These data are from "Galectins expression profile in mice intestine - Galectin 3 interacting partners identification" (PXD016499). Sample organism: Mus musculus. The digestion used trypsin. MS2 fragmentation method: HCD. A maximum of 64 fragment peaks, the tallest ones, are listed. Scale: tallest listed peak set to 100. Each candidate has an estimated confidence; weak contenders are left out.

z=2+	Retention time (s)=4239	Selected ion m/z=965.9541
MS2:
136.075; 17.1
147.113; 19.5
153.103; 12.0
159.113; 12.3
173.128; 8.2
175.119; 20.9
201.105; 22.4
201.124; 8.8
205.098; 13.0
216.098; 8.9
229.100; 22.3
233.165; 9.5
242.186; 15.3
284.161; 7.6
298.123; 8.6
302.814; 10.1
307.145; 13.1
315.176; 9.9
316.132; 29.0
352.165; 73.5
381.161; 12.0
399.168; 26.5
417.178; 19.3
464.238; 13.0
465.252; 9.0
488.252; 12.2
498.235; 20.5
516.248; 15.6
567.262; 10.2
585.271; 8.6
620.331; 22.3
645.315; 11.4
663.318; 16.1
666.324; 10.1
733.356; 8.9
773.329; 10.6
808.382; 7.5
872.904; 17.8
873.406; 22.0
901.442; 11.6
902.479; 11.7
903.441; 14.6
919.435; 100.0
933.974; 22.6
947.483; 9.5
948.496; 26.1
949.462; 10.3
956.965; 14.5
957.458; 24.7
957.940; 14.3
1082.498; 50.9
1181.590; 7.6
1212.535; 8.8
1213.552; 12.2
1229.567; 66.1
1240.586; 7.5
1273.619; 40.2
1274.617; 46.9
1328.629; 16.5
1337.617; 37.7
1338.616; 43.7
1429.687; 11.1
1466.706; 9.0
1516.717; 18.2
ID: unidentified
Observed mass: 1929.894 Da